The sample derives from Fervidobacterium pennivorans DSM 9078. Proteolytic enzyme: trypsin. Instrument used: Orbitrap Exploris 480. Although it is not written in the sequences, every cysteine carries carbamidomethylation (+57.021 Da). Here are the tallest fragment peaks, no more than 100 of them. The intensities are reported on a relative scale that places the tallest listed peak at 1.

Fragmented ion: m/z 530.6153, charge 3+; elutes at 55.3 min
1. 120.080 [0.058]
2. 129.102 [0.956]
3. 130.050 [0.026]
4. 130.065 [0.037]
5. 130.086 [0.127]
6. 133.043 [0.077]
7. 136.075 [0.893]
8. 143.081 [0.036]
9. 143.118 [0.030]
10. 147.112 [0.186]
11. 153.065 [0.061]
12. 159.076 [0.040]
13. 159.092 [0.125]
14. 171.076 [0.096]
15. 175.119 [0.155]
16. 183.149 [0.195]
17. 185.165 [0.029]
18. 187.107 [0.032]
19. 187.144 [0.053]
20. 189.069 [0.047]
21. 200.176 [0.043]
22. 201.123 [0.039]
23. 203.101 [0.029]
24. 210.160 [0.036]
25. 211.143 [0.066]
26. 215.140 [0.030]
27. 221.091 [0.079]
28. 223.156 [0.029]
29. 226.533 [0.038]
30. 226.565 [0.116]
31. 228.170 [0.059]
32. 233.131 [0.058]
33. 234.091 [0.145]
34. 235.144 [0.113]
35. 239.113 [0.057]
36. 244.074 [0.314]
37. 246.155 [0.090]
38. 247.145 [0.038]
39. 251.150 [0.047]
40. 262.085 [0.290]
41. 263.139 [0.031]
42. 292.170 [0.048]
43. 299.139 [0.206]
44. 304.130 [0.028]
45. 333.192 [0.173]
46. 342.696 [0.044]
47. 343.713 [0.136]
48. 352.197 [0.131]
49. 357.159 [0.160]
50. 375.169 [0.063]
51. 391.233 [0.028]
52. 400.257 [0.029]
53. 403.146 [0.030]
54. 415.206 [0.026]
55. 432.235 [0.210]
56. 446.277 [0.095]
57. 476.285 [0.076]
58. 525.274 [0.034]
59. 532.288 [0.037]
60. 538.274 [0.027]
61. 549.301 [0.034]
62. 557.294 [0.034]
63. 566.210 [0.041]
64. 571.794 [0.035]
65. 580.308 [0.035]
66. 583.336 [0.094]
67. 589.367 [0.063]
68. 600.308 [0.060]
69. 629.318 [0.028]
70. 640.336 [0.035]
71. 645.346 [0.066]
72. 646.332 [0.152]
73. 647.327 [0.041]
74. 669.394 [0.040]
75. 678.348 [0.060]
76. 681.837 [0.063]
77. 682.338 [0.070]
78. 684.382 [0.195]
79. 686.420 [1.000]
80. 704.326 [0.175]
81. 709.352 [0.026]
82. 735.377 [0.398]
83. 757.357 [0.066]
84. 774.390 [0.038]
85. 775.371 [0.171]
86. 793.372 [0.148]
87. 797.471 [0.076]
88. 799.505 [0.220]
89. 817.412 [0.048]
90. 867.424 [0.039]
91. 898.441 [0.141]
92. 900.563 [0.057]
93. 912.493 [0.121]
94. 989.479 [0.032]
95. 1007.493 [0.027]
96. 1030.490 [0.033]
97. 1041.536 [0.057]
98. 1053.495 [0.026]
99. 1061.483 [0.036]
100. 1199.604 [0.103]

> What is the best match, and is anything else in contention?
1. KVYGTEDITHLWK | confident

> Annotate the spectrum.
  147.112 y1
  333.192 y2
  446.277 y3
  583.336 y4
  292.170 y4(2+)
  684.382 y5
  342.696 y5(2+)
  797.471 y6
  912.493 y7
  1041.536 y8
  571.794 y9(2+)
  1199.604 y10
  600.308 y10(2+)
  681.837 y11(2+)
  228.170 b2
  391.233 b3
  549.301 b5
  678.348 b6
  793.372 b7
  1007.493 b9
  129.102 y1-H2O
  130.086 y1-NH3
  210.160 b2-H2O
  211.143 b2-NH3
  775.371 b7-H2O
  200.176 a2
  352.197 int ITH
  403.146 int GTED
  538.274 int THLW
  136.075 Y immonium
  159.092 W immonium
  682.338 y11(2+) M+1
Likely interfering peptide: CTLPLTSIR, charge 2, m/z 530.79; its peaks: y1 175.119, b2 262.085, b3 375.169, y4 476.285, y5 589.367, y6 686.420, y7 799.505